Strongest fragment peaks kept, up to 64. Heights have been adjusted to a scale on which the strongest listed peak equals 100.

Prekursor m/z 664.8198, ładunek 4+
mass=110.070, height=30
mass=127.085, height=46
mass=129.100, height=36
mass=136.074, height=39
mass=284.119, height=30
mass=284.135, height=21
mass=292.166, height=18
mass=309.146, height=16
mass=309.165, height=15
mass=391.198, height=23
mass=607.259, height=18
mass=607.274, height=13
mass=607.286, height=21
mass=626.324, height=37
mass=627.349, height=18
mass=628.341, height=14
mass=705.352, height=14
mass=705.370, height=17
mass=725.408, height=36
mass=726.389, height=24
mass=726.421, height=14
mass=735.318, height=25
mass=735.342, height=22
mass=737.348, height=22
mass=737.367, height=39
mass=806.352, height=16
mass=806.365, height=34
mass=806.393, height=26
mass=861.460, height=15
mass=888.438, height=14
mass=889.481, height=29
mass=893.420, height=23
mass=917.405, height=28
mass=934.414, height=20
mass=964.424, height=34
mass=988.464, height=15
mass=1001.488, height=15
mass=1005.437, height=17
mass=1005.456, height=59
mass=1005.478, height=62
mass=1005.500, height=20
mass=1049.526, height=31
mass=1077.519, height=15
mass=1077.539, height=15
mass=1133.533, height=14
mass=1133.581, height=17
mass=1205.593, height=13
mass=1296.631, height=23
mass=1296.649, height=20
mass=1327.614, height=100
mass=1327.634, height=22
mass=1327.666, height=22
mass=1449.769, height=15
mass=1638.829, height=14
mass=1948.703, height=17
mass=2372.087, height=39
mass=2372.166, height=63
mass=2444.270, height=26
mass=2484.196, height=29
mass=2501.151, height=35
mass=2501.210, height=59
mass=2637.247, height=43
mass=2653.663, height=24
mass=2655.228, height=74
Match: GPEYWDRNTQIYKAQAQTDRES (99%)
PTMs: none
Elemental formula: C114H170N34O40
Calculated mass: 2655.2314 Da
Backbone bonds with an ion: 12 of 21
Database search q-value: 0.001
Source protein: HLA class I histocompatibility antigen, B alpha chain (HLA-B, P01889)
Position in protein: 80-101
Taxon: Homo sapiens
Measured neutral mass: 2655.250 Da
Order taken from the database: G1-E3, W5-N8, T9-Q10, T18-D19, R20-S22
Explained peaks:
391.198	y3+ +RES
607.274	y5+ +TD
735.318	y6+ +Q
806.365	y7+ +A
934.414	y8+ +Q
1005.456	y9+ +A
1133.533	y10+ +K
1296.631	y11+ +Y
705.352	y12++ +I
1638.829	y14+ +TQ
737.367	y18+++
284.119	b3+ +GPE
917.405	y8-NH3+
988.464	y9-NH3+
2484.196	y20-H2O+
127.085	a2+
136.074	imm. Y

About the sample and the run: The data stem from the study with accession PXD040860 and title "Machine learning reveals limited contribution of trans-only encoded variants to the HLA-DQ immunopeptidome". Sampled organism(s): Homo sapiens. Sample details: run type: fraction series; strain: IHW09013; material: HLA-homozygous B lymphoblastoid cells; medium: RPMI with 15% fetal bovine serum and sodium pyruvate; extract: HLA-DQ-bound peptides (SPVL3 antibody affinity eluate); fraction: RP-HPLC fraction 19. These are peptides measured without any protease digest. What were the spectra measured on? TripleTOF 5600.